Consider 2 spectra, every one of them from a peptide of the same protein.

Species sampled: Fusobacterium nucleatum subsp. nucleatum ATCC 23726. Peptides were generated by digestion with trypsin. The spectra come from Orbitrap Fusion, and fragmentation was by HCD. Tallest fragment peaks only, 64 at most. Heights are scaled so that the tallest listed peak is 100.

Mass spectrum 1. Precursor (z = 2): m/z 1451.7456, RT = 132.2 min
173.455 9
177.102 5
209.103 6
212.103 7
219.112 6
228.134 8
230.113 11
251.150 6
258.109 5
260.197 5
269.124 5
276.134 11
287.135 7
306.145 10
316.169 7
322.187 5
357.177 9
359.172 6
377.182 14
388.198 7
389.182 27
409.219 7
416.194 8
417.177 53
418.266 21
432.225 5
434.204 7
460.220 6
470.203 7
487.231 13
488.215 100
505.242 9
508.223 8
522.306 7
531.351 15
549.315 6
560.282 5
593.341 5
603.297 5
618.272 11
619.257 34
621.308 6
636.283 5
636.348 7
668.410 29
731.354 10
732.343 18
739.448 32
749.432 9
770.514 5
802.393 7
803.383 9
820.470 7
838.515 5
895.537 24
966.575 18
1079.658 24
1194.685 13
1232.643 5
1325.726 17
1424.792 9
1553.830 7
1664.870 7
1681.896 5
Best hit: QTGFAMLATNSVQEVMDLAGVAHLSALK
P(correct): 99%
Marked peaks:
260.197	y2
418.266	y4
531.351	y5
668.410	y6
739.448	y7
838.515	y8
895.537	y9
966.575	y10
1079.658	y11
1194.685	y12
1325.726	y13
1424.792	y14
1553.830	y15
1681.896	y16
230.113	b2
287.135	b3
434.204	b4
505.242	b5
636.283	b6
1664.870	y16-17
212.103	b2-18
269.124	b3-18
416.194	b4-18
417.177	b4-17
487.231	b5-18
488.215	b5-17
618.272	b6-18
619.257	b6-17
731.354	b7-18
732.343	b7-17
802.393	b8-18
803.383	b8-17
209.103	AH internal
219.112	FA internal
228.134	VQ internal
251.150	HL internal
258.109	QE internal
276.134	GFA internal
306.145	TGF internal
316.169	AML internal
322.187	AHL internal
357.177	VQE internal
377.182	TGFA internal
409.219	AHLS internal

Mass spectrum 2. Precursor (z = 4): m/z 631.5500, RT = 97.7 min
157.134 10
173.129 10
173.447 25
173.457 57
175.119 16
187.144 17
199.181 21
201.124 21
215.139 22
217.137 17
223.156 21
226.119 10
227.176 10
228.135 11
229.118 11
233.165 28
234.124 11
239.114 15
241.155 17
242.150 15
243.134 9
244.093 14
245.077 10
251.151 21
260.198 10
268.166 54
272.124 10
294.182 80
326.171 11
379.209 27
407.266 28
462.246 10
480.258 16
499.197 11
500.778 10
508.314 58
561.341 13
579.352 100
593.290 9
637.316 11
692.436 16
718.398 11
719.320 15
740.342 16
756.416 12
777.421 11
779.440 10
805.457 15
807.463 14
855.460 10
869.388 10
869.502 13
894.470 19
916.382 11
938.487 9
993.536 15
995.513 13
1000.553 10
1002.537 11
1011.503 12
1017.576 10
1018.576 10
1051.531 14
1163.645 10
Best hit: IQHTMEENM[Oxidation]DKVDEDIATLFK
P(correct): 99%
Marked peaks:
294.182	y2
407.266	y3
508.314	y4
579.352	y5
692.436	y6
807.463	y7
1051.531	y9
242.150	b2
379.209	b3
480.258	b4
740.342	b6
869.388	b7
916.382	b15(2+)
561.341	y5-18
462.246	b4-18
593.290	b5-18
499.197	HTME internal

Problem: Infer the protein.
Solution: Pyruvate synthase (nifJ, D5RD18).

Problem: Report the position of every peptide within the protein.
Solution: QTGFAMLATNSVQEVMDLAGVAHLSALK (135-162), IQHTMEENMDKVDEDIATLFK (900-920).

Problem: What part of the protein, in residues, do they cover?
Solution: Coverage 4% (49/1188 residues).